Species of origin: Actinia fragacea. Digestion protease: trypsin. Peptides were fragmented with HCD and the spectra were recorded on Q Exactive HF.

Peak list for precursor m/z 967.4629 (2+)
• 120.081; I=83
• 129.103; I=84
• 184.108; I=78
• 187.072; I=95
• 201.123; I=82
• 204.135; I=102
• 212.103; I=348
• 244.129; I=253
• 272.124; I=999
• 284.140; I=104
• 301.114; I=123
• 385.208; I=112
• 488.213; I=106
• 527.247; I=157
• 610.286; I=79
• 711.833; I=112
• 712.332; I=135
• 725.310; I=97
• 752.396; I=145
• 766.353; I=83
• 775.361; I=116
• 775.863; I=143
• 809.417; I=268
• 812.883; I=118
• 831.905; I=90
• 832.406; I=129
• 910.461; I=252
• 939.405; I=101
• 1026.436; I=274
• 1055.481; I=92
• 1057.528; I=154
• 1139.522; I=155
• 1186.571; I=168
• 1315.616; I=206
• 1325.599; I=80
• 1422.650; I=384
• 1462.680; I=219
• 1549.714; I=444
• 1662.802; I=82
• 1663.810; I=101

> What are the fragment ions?
527.247 [y4], 752.396 [y6], 809.417 [y7], 910.461 [y8], 1057.528 [y9], 1186.571 [y10], 1315.616 [y11], 1462.680 [y12], 1549.714 [y13], 775.361 [y13++], 1662.802 [y14], 831.905 [y14++], 272.124 [b3], 385.208 [b4], 766.353 [y13-H2O++], 244.129 [a3], 201.123 [int(IS)], 120.081 [immonium F], 775.863 [y13++ M+1], 832.406 [y14++ M+1], 1663.810 [y14 M+1]

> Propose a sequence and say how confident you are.
DGVISFEEFTGPKHEEL
Estimated probability: 99%

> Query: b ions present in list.
b3 and b4.

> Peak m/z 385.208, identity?
You are looking at b4 at m/z 385.208, which corresponds to the first 4 residues (DGVI), charge 1+.

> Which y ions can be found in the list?
y4, y6, y7, y8, y9, y10, y11, y12, y13 and y14.